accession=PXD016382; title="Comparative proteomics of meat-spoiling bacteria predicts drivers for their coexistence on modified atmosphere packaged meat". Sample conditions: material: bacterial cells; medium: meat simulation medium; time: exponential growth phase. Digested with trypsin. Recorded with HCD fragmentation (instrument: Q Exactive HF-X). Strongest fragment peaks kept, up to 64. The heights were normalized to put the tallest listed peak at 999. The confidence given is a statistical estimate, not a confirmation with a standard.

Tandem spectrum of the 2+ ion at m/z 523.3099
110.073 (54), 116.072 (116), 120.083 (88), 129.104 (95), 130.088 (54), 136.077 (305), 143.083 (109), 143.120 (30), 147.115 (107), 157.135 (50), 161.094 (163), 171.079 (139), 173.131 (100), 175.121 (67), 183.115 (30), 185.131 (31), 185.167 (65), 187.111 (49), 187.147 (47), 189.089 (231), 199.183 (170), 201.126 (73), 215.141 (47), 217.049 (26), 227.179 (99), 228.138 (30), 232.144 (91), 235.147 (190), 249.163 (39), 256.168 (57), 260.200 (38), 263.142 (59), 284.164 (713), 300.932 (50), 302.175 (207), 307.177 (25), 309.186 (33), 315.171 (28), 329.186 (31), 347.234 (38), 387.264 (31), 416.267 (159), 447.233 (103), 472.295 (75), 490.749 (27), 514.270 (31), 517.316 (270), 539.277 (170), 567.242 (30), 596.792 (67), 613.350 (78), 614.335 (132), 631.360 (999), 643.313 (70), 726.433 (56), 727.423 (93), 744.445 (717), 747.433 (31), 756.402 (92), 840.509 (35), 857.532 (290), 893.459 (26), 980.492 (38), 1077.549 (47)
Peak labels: 175.121 [y1 +R], 232.144 [y2 +G], 416.267 [y4 +LA], 517.316 [y5 +T], 631.360 [y6 +N], 744.445 [y7 +L], 857.532 [y8 +L], 189.089 [b2 +ST], 302.175 [b3 +L], 613.350 [y6-H2O], 614.335 [y6-NH3], 307.177 [y6-H2O(2+)], 726.433 [y7-H2O], 727.423 [y7-NH3], 840.509 [y8-NH3], 171.079 [b2-H2O], 284.164 [b3-H2O], 161.094 [a2], 157.135 [LA-CO internal], 185.131 [LA internal], 187.147 [TL-CO internal], 199.183 [LL-CO internal], 215.141 [TL internal], 227.179 [LL internal], 228.138 [LN internal], 329.186 [LNT internal]
Best hit: STLLNTLAGR
Estimated probability: 0.99
Modifications: none; Molecular formula: C44H80N14O15; Calculated monoisotopic mass: 1044.5928 Da; Backbone bonds with an ion: 7 of 9; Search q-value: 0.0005; Protein match: ABC-F family ATP-binding cassette domain-containing protein (RAK27_17765, A0AAW9KBI4)